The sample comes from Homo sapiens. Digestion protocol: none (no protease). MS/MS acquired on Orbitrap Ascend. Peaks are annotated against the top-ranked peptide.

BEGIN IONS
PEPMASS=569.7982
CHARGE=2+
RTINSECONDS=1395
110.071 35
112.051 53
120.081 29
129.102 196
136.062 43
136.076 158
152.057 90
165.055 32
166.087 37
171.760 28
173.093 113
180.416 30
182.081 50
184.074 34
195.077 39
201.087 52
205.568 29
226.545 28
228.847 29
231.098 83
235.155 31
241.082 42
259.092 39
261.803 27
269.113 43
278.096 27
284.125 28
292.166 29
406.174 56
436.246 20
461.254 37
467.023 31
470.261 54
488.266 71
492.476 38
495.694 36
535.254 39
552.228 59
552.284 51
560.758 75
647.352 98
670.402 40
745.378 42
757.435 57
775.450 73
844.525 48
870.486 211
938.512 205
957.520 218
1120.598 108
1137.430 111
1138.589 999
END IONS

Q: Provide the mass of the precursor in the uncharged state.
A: 1137.582 Da, from (m/z − 1.00728) × 2.

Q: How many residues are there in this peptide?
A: 9 residues.

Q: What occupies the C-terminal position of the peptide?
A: Y (tyrosine).

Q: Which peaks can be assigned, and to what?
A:
* 110.07 = Imm-H
* 136.08 = Imm-Y
* 173.09 = a2
* 182.08 = y1
* 201.09 = b2
* 269.11 = y2
* 406.17 = y3
* 470.26 = b8-H2O^2+
* 647.35 = y5
* 757.44 = y6-H2O
* 775.45 = y6
* 870.49 = b7
* 938.51 = y7
* 957.52 = b8
* 1138.59 = precursor

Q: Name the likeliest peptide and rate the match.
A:
1. AEYKKLHSY (99%)

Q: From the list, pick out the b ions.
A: b2, b7 and b8.

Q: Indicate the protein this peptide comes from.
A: Peroxisomal ATPase PEX1 (PEX1, O43933), residues 194 to 202.

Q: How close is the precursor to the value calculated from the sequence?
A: The m/z calculates to 569.7982, so the error is 0.0 ppm.